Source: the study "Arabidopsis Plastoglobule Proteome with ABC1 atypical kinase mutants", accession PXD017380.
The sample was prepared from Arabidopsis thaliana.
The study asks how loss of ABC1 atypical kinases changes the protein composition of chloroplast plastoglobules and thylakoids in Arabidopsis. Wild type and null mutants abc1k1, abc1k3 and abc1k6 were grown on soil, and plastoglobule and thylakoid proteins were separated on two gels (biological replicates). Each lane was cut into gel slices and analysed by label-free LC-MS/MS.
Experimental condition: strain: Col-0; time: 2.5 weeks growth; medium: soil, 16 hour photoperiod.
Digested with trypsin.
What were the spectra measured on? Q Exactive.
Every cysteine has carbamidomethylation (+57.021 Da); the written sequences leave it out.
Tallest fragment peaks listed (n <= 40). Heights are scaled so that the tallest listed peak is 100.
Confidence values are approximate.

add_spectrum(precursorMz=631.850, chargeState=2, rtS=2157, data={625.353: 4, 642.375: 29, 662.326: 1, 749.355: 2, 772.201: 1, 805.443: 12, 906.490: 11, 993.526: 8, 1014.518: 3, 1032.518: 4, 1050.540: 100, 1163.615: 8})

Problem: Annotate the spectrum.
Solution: [(642.375, "y5"), (805.443, "y6"), (906.490, "y7"), (993.526, "y8"), (1050.540, "y9"), (1163.615, "y10"), (625.353, "y5-NH3"), (1032.518, "y9-H2O")]

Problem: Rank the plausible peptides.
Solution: VLGSTYPWIAR (99%)

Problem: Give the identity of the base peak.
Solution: The annotation at m/z 1050.540 is y9, which stands for the last 9 residues (GSTYPWIAR), charge 1+.

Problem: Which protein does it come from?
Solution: Uncharacterized aarF domain-containing protein kinase At1g71810, chloroplastic (At1g71810, Q94BU1), residues 476 to 486; the same sequence is also encoded elsewhere (other genes: 3).

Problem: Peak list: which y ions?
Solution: y5, y6, y7, y8, y9 and y10.